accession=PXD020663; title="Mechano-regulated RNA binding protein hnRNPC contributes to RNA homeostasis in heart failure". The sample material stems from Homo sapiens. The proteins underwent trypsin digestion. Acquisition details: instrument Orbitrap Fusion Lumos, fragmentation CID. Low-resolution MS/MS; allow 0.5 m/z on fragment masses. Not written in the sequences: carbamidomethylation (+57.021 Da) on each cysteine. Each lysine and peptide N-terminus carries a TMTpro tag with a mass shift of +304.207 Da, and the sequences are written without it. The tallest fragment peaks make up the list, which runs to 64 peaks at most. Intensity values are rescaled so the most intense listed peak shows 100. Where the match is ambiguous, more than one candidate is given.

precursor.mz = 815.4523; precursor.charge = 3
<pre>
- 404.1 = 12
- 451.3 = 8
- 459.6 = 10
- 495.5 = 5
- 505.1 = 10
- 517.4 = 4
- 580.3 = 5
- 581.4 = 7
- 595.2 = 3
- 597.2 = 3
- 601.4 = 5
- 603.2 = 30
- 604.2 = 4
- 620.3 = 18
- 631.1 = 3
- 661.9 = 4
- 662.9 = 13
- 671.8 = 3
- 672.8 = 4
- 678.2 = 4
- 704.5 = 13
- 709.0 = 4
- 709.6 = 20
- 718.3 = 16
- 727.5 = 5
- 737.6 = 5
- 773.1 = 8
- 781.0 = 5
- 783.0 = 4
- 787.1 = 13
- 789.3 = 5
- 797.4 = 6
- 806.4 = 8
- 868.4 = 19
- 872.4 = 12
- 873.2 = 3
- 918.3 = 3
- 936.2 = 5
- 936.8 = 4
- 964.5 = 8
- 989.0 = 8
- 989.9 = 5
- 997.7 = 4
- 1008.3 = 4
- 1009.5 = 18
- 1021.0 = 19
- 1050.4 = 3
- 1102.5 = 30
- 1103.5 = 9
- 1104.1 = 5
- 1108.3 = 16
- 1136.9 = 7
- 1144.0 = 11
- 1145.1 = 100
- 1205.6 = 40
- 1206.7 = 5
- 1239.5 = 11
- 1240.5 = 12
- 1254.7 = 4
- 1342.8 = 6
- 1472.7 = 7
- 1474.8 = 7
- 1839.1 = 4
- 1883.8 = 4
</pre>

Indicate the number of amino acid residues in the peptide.
Number of residues: 16.

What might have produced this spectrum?
1. VLGSQEALHPVHYEEK	99%

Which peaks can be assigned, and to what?
1205.6,y7
1102.5,b8
603.2,y7++
709.6,b11-H2O++ or y3
868.4,b13++
1021.0,y15++
1009.5,y5
620.3,b9++
718.3,b11++
1108.3,y6
662.9,y8-H2O++
787.1,b12++
872.4,y4
404.1,b1
1239.5,b9
505.1,y5++
1103.5,b8 isotope
451.3,y1
964.5,y14++
1342.8,y8
580.3,y2
1206.7,y7 isotope
936.2,y13++
789.3,b5
997.7,b15++
517.4,b2
873.2,y4 isotope
918.3,b6
671.8,y8++

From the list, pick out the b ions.
b1, b2, b5, b6, b8, b9, b11, b12, b13 and b15.